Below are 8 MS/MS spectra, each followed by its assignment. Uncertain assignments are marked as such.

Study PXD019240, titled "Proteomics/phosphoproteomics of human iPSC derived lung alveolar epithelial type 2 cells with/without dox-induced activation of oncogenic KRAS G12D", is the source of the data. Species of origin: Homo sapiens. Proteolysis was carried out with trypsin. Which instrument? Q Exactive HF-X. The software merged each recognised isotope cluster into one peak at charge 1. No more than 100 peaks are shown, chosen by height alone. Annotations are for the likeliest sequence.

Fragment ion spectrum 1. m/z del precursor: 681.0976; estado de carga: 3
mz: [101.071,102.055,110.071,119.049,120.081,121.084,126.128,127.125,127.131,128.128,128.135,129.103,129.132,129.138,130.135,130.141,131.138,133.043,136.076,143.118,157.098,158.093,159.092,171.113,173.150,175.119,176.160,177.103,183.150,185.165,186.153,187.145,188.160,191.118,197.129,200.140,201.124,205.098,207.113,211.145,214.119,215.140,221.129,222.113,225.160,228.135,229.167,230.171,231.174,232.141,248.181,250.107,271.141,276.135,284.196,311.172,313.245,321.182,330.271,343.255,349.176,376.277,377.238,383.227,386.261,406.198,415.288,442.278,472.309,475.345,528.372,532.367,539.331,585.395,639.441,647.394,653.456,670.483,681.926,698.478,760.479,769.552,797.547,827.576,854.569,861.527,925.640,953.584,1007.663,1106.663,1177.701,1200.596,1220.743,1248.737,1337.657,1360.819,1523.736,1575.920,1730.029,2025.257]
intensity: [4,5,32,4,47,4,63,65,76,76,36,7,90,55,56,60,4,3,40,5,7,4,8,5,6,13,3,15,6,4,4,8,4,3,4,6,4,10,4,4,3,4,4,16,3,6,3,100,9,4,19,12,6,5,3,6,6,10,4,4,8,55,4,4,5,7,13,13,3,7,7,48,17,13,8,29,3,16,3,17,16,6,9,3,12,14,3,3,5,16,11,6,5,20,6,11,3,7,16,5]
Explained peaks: 376.277 [y1+] | 475.345 [y2+] | 532.367 [y3+] | 647.394 [y4+] | 760.479 [y5+] | 861.527 [y6+] | 415.288 [b2+] | 528.372 [b3+] | 585.395 [b4+] | 698.478 [b5+] | 797.547 [b6+] | 854.569 [b7+] | 284.196 [b4-H2O++] | 670.483 [a5+] | 769.552 [a6+] | 271.141 [int(GVN)] | 230.171 [intact tag] | 126.128 [reporter] | 127.125 [reporter] | 127.131 [reporter] | 128.128 [reporter] | 128.135 [reporter] | 129.132 [reporter] | 129.138 [reporter] | 130.135 [reporter] | 130.141 [reporter] | 131.138 [reporter] | 231.174 [intact tag 13C]
Proposed peptides:
* GK[TMT6plex]LGLVGVNLTLDGVK[TMT6plex], 0.99

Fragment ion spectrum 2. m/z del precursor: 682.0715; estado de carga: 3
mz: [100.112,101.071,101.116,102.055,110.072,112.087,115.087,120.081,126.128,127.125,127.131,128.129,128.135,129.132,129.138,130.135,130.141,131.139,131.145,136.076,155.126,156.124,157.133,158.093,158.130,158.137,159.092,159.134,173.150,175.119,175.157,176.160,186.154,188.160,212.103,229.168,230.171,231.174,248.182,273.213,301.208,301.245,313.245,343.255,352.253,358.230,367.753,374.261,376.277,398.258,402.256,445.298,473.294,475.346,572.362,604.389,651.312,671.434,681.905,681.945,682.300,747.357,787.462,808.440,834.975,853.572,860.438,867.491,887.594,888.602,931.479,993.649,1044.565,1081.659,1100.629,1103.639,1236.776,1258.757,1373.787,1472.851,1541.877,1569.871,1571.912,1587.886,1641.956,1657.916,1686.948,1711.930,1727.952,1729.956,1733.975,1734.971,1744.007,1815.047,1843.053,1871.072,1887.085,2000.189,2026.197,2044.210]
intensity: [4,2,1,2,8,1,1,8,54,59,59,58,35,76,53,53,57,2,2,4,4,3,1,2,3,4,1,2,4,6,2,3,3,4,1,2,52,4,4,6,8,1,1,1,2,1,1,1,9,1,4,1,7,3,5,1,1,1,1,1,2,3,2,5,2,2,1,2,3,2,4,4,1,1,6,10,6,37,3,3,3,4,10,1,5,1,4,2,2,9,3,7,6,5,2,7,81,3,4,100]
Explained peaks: 376.277 [y1+] | 475.346 [y2+] | 604.389 [y3+] | 1236.776 [y7+] | 1373.787 [y8+] | 1472.851 [y9+] | 1571.912 [y10+] | 1744.007 [y12+] | 301.208 [b1+] | 402.256 [b2+] | 473.294 [b3+] | 572.362 [b4+] | 671.434 [b5+] | 808.440 [b6+] | 1569.871 [b11+] | 834.975 [b12++] | 273.213 [a1+] | 374.261 [a2+] | 445.298 [a3+] | 1541.877 [a11+] | 2044.210 [prec+] | 102.055 [imm. E] | 120.081 [imm. F] | 230.171 [intact tag] | 126.128 [reporter] | 127.125 [reporter] | 127.131 [reporter] | 128.129 [reporter] | 128.135 [reporter] | 129.132 [reporter] | 129.138 [reporter] | 130.135 [reporter] | 130.141 [reporter] | 131.139 [reporter] | 131.145 [reporter] | 231.174 [intact tag 13C]
Proposed peptides:
* [TMT6plex]-ATAVVDGAFK[TMT6plex]EVK[TMT6plex] with a sodium ion in place of a proton (+21.982 Da) (unlocalised), 0.90

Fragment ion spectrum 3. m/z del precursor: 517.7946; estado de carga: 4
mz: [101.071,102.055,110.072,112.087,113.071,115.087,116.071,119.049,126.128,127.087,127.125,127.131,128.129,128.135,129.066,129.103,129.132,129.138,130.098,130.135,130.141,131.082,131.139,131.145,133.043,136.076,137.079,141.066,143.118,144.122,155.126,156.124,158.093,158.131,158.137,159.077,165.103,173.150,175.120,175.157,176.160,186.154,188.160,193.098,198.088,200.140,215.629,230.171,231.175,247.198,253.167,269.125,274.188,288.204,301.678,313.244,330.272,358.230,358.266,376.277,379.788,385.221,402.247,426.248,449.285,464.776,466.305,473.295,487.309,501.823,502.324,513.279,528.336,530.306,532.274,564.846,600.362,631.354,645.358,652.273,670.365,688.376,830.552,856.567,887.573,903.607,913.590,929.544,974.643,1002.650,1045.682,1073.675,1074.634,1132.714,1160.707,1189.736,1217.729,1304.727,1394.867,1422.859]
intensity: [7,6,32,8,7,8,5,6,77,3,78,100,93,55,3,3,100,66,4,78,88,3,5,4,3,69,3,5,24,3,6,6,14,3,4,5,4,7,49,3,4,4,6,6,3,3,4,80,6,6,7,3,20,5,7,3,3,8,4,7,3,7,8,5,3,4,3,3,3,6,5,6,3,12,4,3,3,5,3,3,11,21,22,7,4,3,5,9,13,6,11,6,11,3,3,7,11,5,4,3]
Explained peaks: 175.120 [y1+] | 288.204 [y2+] | 402.247 [y3+] | 530.306 [y4+] | 631.354 [y5+] | 688.376 [y6+] | 358.266 [b2++] | 830.552 [b3+] | 466.305 [b4++] | 501.823 [b5++] | 1073.675 [b6+] | 1160.707 [b7+] | 1217.729 [b8+] | 158.093 [y1-NH3+] | 385.221 [y3-NH3+] | 513.279 [y4-NH3+] | 670.365 [y6-H2O+] | 913.590 [b4-H2O+] | 528.336 [b6-H2O++] | 600.362 [b8-H2O++] | 330.272 [a1+] | 1045.682 [a6+] | 1132.714 [a7+] | 1189.736 [a8+] | 101.071 [imm. Q] | 112.087 [imm. R-NH3] | 136.076 [imm. Y] | 230.171 [intact tag] | 126.128 [reporter] | 127.125 [reporter] | 127.131 [reporter] | 128.129 [reporter] | 128.135 [reporter] | 129.132 [reporter] | 129.138 [reporter] | 130.135 [reporter] | 130.141 [reporter] | 131.139 [reporter] | 131.145 [reporter] | 137.079 [imm. Y 13C] | 231.175 [intact tag 13C] | 502.324 [b5++ 13C]
Proposed peptides:
* K[TMT6plex]K[TMT6plex]DTAASGYGTQNIR, 0.70
* [TMT6plex]-KK[TMT6plex]DTAASGYGTQNIR, 0.30

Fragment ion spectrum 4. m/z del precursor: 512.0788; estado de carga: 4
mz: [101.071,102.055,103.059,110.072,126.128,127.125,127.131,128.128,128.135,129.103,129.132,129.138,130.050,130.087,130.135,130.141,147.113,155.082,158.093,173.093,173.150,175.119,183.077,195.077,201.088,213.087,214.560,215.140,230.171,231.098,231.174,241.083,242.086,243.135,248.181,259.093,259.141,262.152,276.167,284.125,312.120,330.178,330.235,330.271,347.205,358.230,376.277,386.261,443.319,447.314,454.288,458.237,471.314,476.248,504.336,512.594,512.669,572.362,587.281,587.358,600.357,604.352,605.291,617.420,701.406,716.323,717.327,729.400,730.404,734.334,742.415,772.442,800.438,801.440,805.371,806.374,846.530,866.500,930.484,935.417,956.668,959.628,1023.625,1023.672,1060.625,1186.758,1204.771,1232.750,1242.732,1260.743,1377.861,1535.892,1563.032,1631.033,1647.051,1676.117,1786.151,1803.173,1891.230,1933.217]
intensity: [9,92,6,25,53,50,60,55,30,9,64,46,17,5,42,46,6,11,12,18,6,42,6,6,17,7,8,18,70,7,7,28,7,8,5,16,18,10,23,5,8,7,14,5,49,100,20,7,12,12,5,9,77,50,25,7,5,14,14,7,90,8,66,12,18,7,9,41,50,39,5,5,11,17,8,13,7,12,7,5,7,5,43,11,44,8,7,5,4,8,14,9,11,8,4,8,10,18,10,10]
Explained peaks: 376.277 [y1+] | 447.314 [y2+] | 504.336 [y3+] | 617.420 [y4+] | 1204.771 [y7+] | 1803.173 [y10+] | 243.135 [b2+] | 1186.758 [y7-H2O+] | 1786.151 [y10-NH3+] | 215.140 [a2+] | 101.071 [imm. Q] | 102.055 [imm. E] | 230.171 [intact tag] | 126.128 [reporter] | 127.125 [reporter] | 127.131 [reporter] | 128.128 [reporter] | 128.135 [reporter] | 129.132 [reporter] | 129.138 [reporter] | 130.135 [reporter] | 130.141 [reporter] | 103.059 [imm. E 13C] | 231.174 [intact tag 13C]
Proposed peptides:
* LEQIK[TMT6plex]K[TMT6plex]TELGAK[TMT6plex], 0.85
* none of these, 0.15

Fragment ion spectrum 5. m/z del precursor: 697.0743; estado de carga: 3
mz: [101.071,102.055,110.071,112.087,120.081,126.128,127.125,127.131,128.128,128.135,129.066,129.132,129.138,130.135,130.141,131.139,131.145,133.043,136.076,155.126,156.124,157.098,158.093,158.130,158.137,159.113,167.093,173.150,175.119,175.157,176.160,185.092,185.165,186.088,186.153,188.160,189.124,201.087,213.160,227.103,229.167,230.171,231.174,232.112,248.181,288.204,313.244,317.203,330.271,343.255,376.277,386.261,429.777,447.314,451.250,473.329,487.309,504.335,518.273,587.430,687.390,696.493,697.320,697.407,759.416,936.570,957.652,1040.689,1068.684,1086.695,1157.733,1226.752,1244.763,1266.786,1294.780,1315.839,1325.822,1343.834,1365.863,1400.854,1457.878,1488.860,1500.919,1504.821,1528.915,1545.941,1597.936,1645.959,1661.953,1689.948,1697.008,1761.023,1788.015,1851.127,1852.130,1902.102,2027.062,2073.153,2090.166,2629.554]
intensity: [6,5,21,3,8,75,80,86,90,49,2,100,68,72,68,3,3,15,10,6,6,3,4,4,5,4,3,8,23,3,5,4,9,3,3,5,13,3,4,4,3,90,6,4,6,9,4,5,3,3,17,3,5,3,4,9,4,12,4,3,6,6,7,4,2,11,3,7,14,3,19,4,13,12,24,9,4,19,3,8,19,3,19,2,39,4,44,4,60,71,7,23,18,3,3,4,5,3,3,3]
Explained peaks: 189.124 [y2+] | 201.087 [b2+] | 687.390 [b4+] | 1157.733 [b6+] | 1244.763 [b7+] | 1343.834 [b8+] | 1400.854 [b9+] | 1457.878 [b10+] | 1528.915 [b11+] | 1788.015 [b13+] | 1226.752 [b7-H2O+] | 1325.822 [b8-H2O+] | 1315.839 [a8+] | 1500.919 [a11+] | 102.055 [imm. E] | 133.043 [imm. C(cam)] | 230.171 [intact tag] | 126.128 [reporter] | 127.125 [reporter] | 127.131 [reporter] | 128.128 [reporter] | 128.135 [reporter] | 129.132 [reporter] | 129.138 [reporter] | 130.135 [reporter] | 130.141 [reporter] | 131.139 [reporter] | 131.145 [reporter] | 231.174 [intact tag 13C]
Proposed peptides:
* AEEK[TMT6plex]IK[TMT6plex]SVGGAC[Carbamidomethyl]VLVA, 0.99

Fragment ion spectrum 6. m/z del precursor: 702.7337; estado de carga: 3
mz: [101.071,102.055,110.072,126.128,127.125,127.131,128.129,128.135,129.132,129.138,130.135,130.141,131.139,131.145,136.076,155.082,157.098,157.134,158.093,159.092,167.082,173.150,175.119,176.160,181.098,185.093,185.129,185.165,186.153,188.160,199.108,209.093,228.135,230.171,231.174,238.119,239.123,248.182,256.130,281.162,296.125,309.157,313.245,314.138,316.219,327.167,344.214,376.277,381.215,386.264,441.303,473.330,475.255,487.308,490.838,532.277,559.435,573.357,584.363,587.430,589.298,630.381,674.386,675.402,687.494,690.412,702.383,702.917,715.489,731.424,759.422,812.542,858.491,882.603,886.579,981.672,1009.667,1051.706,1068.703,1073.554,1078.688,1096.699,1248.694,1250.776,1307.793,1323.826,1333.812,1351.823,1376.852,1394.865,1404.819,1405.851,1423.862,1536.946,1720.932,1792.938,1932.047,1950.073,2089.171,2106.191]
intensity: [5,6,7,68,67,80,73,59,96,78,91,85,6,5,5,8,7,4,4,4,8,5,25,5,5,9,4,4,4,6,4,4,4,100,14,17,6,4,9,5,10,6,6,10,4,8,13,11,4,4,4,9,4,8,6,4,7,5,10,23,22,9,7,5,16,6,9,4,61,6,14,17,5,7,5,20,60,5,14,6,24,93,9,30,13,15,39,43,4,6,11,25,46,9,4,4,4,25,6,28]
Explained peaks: 175.119 [y1+] | 1404.819 [y10+] | 344.214 [b1+] | 475.255 [b2+] | 532.277 [b3+] | 589.298 [b4+] | 158.093 [y1-NH3+] | 759.422 [b10-NH3++] | 316.219 [a1+] | 2106.191 [prec+] | 101.071 [imm. Q] | 136.076 [imm. Y] | 230.171 [intact tag] | 126.128 [reporter] | 127.125 [reporter] | 127.131 [reporter] | 128.129 [reporter] | 128.135 [reporter] | 129.132 [reporter] | 129.138 [reporter] | 130.135 [reporter] | 130.141 [reporter] | 131.139 [reporter] | 131.145 [reporter] | 231.174 [intact tag 13C]
Proposed peptides:
* [TMT6plex]-NMGGIPTNYK[TMT6plex]GQVLR, 0.55
* none of these, 0.45

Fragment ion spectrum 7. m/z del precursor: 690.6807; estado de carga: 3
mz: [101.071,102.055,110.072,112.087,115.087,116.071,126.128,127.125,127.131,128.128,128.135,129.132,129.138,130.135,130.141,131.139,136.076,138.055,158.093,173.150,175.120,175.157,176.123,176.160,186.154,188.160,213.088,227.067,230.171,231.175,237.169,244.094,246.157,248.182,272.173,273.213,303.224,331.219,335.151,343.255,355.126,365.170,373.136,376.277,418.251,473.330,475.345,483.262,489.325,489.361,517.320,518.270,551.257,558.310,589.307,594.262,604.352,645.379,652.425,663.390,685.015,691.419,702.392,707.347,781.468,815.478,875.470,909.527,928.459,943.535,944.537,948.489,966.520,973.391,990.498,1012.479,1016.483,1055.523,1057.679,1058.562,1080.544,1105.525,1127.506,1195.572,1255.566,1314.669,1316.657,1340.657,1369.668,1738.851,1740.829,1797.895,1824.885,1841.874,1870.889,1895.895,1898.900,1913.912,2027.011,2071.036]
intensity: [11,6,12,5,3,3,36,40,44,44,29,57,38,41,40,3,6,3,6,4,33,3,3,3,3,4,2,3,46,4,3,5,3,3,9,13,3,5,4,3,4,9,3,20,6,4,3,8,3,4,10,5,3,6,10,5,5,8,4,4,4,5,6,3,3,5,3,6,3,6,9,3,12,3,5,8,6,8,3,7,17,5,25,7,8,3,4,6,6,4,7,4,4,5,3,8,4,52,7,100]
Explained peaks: 175.120 [y1+] | 246.157 [y2+] | 518.270 [y5+] | 589.307 [y6+] | 702.392 [y7+] | 815.478 [y8+] | 943.535 [y9+] | 1080.544 [y10+] | 1195.572 [y11+] | 331.219 [b1+] | 418.251 [b2+] | 517.320 [b3+] | 645.379 [b4+] | 875.470 [b6+] | 990.498 [b7+] | 1127.506 [b8+] | 1255.566 [b9+] | 1824.885 [b15+] | 158.093 [y1-NH3+] | 303.224 [a1+] | 489.325 [a3+] | 101.071 [imm. Q] | 102.055 [imm. E] | 112.087 [imm. R-NH3] | 230.171 [intact tag] | 126.128 [reporter] | 127.125 [reporter] | 127.131 [reporter] | 128.128 [reporter] | 128.135 [reporter] | 129.132 [reporter] | 129.138 [reporter] | 130.135 [reporter] | 130.141 [reporter] | 131.139 [reporter] | 176.123 [y1+ 13C] | 231.175 [intact tag 13C]
Proposed peptides:
* [TMT6plex]-TSVQTEDDQLIAGQSAR with a sodium ion in place of a proton (+21.982 Da) (unlocalised), 0.90

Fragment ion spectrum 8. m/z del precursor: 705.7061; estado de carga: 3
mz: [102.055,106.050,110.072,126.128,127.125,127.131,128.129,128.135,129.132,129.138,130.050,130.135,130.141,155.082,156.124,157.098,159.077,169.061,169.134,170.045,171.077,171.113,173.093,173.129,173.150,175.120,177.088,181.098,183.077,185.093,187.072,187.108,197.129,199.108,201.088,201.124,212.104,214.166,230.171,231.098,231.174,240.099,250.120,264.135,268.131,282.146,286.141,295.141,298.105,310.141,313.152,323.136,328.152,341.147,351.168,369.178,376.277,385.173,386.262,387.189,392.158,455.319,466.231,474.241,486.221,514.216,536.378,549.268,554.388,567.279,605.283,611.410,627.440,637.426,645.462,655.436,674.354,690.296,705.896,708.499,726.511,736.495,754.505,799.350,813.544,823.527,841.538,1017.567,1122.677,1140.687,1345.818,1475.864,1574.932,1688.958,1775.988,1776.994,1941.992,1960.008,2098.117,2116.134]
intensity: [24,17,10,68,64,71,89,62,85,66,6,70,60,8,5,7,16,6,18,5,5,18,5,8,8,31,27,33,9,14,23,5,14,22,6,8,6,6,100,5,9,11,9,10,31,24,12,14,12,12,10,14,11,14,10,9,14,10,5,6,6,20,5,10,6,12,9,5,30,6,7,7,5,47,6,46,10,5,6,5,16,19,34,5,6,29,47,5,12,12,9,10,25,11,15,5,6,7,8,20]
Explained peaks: 106.050 [y1+] | 177.088 [y2+] | 690.296 [y7+] | 455.319 [b2+] | 554.388 [b3+] | 655.436 [b4+] | 754.505 [b5+] | 841.538 [b6+] | 1140.687 [b9+] | 159.077 [y2-H2O+] | 536.378 [b3-H2O+] | 637.426 [b4-H2O+] | 736.495 [b5-H2O+] | 823.527 [b6-H2O+] | 1122.677 [b9-H2O+] | 627.440 [a4+] | 726.511 [a5+] | 813.544 [a6+] | 268.131 [int(SPT-H2O)] | 286.141 [int(SPT)] | 310.141 [int(PTE-H2O)] | 328.152 [int(PTE)] | 385.173 [int(PTEG)] | 387.189 [int(SPTT)] | 514.216 [int(PTEGE)] | 102.055 [imm. E] | 230.171 [intact tag] | 126.128 [reporter] | 127.125 [reporter] | 127.131 [reporter] | 128.129 [reporter] | 128.135 [reporter] | 129.132 [reporter] | 129.138 [reporter] | 130.135 [reporter] | 130.141 [reporter] | 231.174 [intact tag 13C]
Proposed peptides:
* K[TMT6plex]PVTVSPTTPTSPTEGEAS, 0.98